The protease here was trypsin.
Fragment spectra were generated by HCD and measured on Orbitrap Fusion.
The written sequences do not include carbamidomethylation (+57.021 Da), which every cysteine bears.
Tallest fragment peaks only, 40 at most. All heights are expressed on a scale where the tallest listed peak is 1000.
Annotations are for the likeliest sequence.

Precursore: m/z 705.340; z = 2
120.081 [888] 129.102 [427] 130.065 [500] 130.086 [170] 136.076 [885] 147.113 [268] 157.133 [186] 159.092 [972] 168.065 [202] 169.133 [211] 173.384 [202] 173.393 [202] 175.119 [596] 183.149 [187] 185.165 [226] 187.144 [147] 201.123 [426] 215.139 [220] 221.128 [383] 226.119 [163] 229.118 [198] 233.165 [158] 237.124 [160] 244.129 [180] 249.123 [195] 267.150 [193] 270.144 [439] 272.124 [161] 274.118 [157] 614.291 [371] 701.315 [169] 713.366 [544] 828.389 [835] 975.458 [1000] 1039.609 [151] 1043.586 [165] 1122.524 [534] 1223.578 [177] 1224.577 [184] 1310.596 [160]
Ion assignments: 175.119 -> y1; 614.291 -> y4; 713.366 -> y5; 828.389 -> y6; 975.458 -> y7; 1122.524 -> y8; 1223.578 -> y9; 1310.596 -> y10; 270.144 -> b3-H2O; 221.128 -> int(TF-CO); 249.123 -> int(TF); 120.081 -> imm. F; 136.076 -> imm. Y; 1224.577 -> y9 M+1
Proposed sequence: VSTFFDVYFER
Estimated confidence: secure, 99%
Alternative assignments: n/a
Mods: none
Formula: C68H92N14O19
Calculated mass: 1408.6663 Da
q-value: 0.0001
Observed mass: 1408.665 Da